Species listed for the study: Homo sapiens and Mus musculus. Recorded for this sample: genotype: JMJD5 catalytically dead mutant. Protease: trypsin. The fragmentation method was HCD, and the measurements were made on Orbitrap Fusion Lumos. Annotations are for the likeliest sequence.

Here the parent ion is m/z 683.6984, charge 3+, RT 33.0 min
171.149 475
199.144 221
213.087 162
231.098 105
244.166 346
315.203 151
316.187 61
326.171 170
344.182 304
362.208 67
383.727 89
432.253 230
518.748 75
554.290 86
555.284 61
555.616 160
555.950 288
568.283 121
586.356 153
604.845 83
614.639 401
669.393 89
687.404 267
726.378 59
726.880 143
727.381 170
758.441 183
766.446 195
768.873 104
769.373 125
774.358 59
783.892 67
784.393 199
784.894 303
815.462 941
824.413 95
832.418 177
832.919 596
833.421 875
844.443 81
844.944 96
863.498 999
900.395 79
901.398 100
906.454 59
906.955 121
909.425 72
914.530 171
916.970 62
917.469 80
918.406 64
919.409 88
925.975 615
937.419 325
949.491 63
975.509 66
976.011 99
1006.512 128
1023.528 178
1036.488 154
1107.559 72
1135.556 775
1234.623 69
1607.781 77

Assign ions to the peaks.
244.166  y2 +PK
315.203  y3 +A
586.356  y6 +SAL
687.404  y7 +T
758.441  y8 +A
815.462  y9 +G
914.530  y10 +V
844.443  y17++
925.975  y18++ +Y
975.509  y19++ +V
199.144  b2 +VV
362.208  b3 +Y
949.491  b8
1006.512  b9 +G
1135.556  b10 +E
568.283  b10++
1234.623  b11 +V
669.393  y7-H2O
916.970  y18-H2O++
917.469  y18-NH3++
171.149  a2
1107.559  a10
844.944  y17++ M+1
976.011  y19++ M+1

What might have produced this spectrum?
VVYLRC(cam)TGGEVGATSALAPK (99%)

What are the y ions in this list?
y2, y3, y6, y7, y8, y9, y10, y17, y18 and y19.

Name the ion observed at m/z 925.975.
That's y18++ at m/z 925.975, in other words the last 18 residues (YLRCTGGEVGATSALAPK), charge 2+.

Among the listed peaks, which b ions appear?
b2, b3, b8, b9, b10 and b11.